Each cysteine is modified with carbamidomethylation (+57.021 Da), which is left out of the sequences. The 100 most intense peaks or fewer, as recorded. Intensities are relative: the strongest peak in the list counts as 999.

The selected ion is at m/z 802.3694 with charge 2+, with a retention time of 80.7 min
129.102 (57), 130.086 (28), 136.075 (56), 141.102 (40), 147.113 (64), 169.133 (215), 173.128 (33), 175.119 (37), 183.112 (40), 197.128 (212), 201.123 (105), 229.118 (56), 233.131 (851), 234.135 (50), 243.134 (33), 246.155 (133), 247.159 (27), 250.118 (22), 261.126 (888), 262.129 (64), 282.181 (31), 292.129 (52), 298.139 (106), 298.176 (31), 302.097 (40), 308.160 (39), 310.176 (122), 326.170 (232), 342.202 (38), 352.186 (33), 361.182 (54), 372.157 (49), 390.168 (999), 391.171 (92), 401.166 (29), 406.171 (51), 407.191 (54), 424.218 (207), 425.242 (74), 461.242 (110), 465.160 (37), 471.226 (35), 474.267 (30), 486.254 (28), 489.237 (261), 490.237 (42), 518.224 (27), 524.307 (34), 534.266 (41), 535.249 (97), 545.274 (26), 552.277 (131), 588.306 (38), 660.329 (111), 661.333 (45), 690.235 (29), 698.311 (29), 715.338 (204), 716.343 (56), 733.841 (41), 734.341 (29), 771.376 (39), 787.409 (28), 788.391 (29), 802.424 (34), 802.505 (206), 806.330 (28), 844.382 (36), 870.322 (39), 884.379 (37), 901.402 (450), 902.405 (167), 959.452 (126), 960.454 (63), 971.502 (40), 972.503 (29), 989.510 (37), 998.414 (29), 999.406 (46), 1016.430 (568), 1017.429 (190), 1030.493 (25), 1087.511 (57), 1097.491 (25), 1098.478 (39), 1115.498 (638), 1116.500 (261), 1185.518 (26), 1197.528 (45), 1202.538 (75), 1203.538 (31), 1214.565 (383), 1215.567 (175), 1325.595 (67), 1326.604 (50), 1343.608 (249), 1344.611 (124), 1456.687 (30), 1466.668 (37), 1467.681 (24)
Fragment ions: y1 +K = 147.113; y2 +Y = 310.176; y3 +N = 424.218; y4 +Q = 552.277; y5 +Y = 715.338; y6 +E = 844.382; y7 +G = 901.402; y8 +D = 1016.430; y9 +V = 1115.498; y10 +V = 1214.565; y11 +E = 1343.608; y12 +L = 1456.687; b2 +M[+15.9949]L = 261.126; b3 +E = 390.168; b4 +V = 489.237; b5 +V = 588.306; y1-H2O = 129.102; y1-NH3 = 130.086; y3-NH3 = 407.191; y4-H2O = 534.266; y4-NH3 = 535.249; y5-NH3 = 698.311; y7-NH3 = 884.379; y8-H2O = 998.414; y8-NH3 = 999.406; y9-H2O = 1097.491; y9-NH3 = 1098.478; y11-H2O = 1325.595; b2-CH4SO = 197.128; b3-CH4SO = 326.170; b3-H2O = 372.157; b4-H2O = 471.226; b5-CH4SO = 524.307; a2 = 233.131; a4 = 461.242; EV-CO internal = 201.123; EV internal = 229.118; LE internal = 243.134; YQ internal = 292.129; DGE internal = 302.097; LEV internal = 342.202; VDGE internal = 401.166; YQN internal = 406.171; DGEY internal = 465.160; Imm-Y = 136.075; a2 M+1 = 234.135; b2 M+1 = 262.129; b3 M+1 = 391.171; b4 M+1 = 490.237; y5 M+1 = 716.343; y7 M+1 = 902.405; y8 M+1 = 1017.429; y9 M+1 = 1116.500; y10 M+1 = 1215.567; y11-H2O M+1 = 1326.604; y11 M+1 = 1344.611
Ranking:
- M[+15.9949]LEVVDGEYQNYK, 0.99
Modified residues: oxidation on M1 | Monoisotopic mass: 1602.7236 Da | Cleavages seen: 12 of 12 | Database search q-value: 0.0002 | Measured neutral mass: 1602.724 Da

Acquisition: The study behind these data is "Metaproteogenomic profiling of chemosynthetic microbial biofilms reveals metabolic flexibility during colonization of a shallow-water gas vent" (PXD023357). Experimental condition: organism: microbial mat metagenome (Epsilon- and Gammaproteobacteria); material: filamentous microbial biofilm; setting: shallow-water marine gas vent, about 3 m depth; extract: total protein, Laemmli buffer and urea, in-gel trypsin digest; method: label-free nanoLC-MS/MS, C18, Q Exactive HF, data-dependent acquisition. Digestion was done with trypsin.